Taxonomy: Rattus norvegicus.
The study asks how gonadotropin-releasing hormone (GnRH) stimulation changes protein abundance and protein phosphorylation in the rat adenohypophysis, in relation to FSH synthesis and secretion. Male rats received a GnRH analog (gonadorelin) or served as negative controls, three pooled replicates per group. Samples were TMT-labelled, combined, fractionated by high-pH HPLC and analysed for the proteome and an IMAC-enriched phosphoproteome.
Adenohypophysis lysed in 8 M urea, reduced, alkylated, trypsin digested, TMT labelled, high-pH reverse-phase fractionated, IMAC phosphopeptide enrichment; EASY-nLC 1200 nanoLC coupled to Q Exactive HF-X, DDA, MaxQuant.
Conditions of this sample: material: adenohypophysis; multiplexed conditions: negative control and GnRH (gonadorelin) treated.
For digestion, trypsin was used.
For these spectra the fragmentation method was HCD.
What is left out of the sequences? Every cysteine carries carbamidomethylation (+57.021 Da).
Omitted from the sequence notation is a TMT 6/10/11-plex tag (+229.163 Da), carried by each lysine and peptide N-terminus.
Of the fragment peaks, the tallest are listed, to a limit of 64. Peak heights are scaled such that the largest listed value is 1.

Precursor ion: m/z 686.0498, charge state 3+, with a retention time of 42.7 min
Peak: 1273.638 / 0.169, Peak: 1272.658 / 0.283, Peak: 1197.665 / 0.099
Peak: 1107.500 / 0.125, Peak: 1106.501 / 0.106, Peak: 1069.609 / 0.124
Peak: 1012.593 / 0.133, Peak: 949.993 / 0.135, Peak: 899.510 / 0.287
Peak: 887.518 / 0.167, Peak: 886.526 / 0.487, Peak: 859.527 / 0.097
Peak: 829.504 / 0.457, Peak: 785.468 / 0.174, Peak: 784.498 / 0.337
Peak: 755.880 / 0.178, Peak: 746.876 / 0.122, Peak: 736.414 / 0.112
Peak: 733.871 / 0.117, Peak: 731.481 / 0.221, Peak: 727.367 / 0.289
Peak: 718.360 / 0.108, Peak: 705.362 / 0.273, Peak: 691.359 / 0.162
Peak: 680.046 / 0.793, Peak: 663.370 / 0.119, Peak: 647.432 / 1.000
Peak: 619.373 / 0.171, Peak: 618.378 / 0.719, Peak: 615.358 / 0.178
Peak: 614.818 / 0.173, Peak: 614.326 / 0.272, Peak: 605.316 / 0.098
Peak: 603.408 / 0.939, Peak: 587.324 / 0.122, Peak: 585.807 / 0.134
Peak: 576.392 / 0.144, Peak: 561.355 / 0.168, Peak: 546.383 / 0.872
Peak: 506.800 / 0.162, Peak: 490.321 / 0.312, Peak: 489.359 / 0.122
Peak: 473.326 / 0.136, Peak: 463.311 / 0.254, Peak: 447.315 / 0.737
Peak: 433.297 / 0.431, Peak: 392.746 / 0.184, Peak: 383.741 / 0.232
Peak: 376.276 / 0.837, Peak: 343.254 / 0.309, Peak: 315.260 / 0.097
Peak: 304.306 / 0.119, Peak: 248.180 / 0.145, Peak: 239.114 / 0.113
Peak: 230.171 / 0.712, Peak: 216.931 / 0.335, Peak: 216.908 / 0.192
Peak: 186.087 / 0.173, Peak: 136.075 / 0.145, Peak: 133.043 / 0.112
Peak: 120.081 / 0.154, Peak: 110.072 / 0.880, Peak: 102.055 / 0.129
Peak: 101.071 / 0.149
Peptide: LFLPEGPCEHTVAK
Match confidence: confident
Runners-up: nothing close
Modified residues: only the fixed ones; Monoisotopic mass: 2055.1229 Da; Precursor error: +2.3 ppm; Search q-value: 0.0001; Observed mass: 2055.128 Da
Fragment ions:
m/z 102.055: imm. E
m/z 110.072: imm. H
m/z 120.081: imm. F
m/z 133.043: imm. C(cam)
m/z 230.171: tag ion
m/z 239.114: internal-HT
m/z 315.260: a1
m/z 343.254: b1
m/z 376.276: y1
m/z 383.741: y5-H2O 2+
m/z 392.746: y5 2+
m/z 447.315: y2
m/z 490.321: b2
m/z 546.383: y3
m/z 585.807: y8 2+
m/z 603.408: b3
m/z 605.316: y9-H2O 2+
m/z 614.326: y9 2+
m/z 647.432: y4
m/z 680.046: prec-H2O 3+
m/z 705.362: b10 2+
m/z 718.360: y11-H2O 2+
m/z 727.367: y11 2+
m/z 746.876: b11-H2O 2+
m/z 755.880: b11 2+
m/z 784.498: y5
m/z 829.504: b5
m/z 886.526: b6
m/z 1272.658: b9
Probably mixed in: AVQSIGNLGQQLGQGK, 3+, precursor 686.07. Ions: y2 433.297, y3 561.355, y4 618.378, b6 785.468, y6 859.527, b7 899.510